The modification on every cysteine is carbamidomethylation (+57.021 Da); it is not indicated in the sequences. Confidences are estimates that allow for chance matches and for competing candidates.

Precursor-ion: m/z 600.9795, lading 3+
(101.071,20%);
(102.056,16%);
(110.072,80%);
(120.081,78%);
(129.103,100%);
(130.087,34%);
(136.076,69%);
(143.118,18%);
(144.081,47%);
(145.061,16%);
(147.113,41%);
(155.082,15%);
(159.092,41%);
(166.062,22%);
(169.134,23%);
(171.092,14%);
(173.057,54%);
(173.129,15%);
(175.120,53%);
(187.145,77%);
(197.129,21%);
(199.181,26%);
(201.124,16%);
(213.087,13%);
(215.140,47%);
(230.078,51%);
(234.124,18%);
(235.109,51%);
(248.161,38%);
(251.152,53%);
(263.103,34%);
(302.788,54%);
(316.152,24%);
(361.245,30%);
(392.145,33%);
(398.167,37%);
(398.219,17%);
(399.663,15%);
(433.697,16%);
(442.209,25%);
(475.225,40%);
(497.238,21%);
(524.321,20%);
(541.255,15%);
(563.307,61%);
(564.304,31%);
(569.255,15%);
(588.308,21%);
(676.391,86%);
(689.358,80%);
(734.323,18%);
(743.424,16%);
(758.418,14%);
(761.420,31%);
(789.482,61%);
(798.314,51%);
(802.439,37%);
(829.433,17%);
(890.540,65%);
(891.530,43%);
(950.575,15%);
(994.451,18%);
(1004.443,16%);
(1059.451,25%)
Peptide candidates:
- N[Deamidated]GGLGHM[Oxidation]NITLLSDITK (low)
- N[Deamidated]GGLGHM[Oxidation]NITLLSDLTK (low)
I/L variants: identical fragment masses.
Fragment annotation under the best match: 110.072 (immonium H) | 129.103 (y1-H2O) | 130.087 (y1-NH3) | 145.061 (a2) | 147.113 (y1) | 173.057 (b2) | 230.078 (b3) | 248.161 (y2) | 316.152 (int(LSD)) | 361.245 (y3) | 399.663 (b8 2+) | 563.307 (y5) | 676.391 (y6) | 734.323 (b8-CH4SO) | 789.482 (y7) | 798.314 (b8) | 994.451 (b10-H2O)

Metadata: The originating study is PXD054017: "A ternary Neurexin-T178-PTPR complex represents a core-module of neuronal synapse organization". Species listed for the study: Mus musculus and Rattus norvegicus. The digest was prepared with trypsin. Fragmentation = HCD.